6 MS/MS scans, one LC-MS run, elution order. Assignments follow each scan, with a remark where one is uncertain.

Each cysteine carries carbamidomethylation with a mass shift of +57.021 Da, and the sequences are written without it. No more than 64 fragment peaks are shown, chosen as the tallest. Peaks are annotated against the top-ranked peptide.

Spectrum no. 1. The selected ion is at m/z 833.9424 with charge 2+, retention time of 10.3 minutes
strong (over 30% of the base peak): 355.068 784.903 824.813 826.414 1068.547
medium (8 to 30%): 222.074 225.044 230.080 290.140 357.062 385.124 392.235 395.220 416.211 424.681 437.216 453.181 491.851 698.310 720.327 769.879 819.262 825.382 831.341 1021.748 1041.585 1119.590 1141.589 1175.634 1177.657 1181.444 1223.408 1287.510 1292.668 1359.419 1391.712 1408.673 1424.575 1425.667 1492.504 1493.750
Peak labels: 698.310: y6, 769.879: y13^2, 826.414: y7, 1068.547: y9, 1177.657: b10, 1292.668: b11, 1408.673: y12-NH3, 1425.667: y12
Suggested sequence: KLDELEIKAHDAER (0.90)
Bond coverage: 7 of 13

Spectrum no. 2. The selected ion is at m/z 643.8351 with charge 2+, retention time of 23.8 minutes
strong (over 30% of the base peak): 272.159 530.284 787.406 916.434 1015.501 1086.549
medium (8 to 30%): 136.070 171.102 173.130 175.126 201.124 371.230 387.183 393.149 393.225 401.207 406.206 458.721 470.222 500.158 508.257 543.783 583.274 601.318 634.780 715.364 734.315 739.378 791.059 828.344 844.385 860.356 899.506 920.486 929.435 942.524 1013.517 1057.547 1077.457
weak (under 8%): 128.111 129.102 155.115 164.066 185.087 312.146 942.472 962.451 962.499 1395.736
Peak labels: 173.130: a2, 201.124: b2, 272.159: b3, 371.230: b4, 393.225: y3, 458.721: y7^2, 508.257: y8^2, 530.284: y4, 543.783: y9^2, 601.318: y5, 739.378: b7-H2O, 787.406: y6, 916.434: y7, 1015.501: y8, 1086.549: y9
Suggested sequence: SLAVEWAHFAR (0.99)
Bond coverage: 7 of 10

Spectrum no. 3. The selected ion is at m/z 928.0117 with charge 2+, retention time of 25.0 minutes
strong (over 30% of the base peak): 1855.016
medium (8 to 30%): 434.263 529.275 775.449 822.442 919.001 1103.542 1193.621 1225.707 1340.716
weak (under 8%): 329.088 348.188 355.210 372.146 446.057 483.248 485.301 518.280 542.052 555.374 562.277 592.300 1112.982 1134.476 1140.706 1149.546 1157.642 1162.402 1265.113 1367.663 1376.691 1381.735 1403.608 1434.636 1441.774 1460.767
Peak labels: 434.263: y4, 485.301: y9-H2O^2, 775.449: y7, 919.001: precursor-H2O^2, 1193.621: b12, 1225.707: y11, 1340.716: y12, 1441.774: y13
Suggested sequence: LVSGGTDTHLVLIDLSSK (0.90)
Bond coverage: 6 of 17

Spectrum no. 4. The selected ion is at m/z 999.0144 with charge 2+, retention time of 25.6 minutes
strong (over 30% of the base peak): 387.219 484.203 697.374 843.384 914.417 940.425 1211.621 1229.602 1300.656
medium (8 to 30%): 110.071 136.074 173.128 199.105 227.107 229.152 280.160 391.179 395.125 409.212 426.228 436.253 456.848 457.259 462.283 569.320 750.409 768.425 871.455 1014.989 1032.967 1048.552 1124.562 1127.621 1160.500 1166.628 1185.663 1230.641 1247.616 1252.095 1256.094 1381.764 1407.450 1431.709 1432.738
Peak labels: 136.074: imm Y, 173.128: a2, 387.219: y4, 484.203: PEEQ internal, 697.374: b7, 750.409: b8-H2O, 768.425: b8, 1127.621: b11, 1229.602: y11, 1300.656: y12
Suggested sequence: LSAQPTVAPVYPEEQPLSA (0.60)

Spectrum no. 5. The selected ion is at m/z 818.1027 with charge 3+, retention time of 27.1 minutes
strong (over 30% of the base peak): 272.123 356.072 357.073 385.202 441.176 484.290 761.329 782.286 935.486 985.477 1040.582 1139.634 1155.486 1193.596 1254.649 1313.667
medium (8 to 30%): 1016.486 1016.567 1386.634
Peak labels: 272.123: b3, 484.290: y4, 935.486: y17^2, 1040.582: y9, 1139.634: y10, 1254.649: y11, 1313.667: b13
Suggested sequence: VGDVLVKEGDSVDVNDLITSIHK (0.90)
Bond coverage: 6 of 22

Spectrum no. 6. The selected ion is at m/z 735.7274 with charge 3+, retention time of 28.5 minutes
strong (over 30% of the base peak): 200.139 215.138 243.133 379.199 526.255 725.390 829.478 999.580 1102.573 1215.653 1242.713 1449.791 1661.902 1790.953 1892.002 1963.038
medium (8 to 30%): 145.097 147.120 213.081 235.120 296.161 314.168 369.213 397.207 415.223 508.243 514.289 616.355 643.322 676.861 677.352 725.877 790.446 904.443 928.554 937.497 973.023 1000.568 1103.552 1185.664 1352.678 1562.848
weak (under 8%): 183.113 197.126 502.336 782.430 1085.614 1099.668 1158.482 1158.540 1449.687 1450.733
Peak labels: 215.138: a2, 235.120: PH internal, 243.133: b2, 296.161: b3-H2O, 314.168: b3, 369.213: PTAV internal, 397.207: b4-H2O, 415.223: b4, 526.255: b5-H2O, 643.322: b6, 676.861: y12^2, 725.390: y13^2, 937.497: y17-H2O^2, 973.023: y18-H2O^2, 1085.614: b10-H2O, 1102.573: y10, 1215.653: y11, 1562.848: y14, 1661.902: y15, 1790.953: y16, 1892.002: y17, 1963.038: y18
Suggested sequence: ELATEVLPHLPTAVEEDTLK (0.90)
Bond coverage: 9 of 19

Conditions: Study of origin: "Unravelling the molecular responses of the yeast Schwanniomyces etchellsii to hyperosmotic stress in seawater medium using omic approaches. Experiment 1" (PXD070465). Schwanniomyces etchellsii was grown in freshwater-based (YPD) or seawater-based (SW-YPD) medium and sampled at different growth stages. Proteomes were compared to find molecular features behind its halotolerance. Sample conditions: organism: Schwanniomyces etchellsii; strain: CECT 11406; material: yeast cells. Proteolytic enzyme: trypsin. The instrument used was TripleTOF 6600+.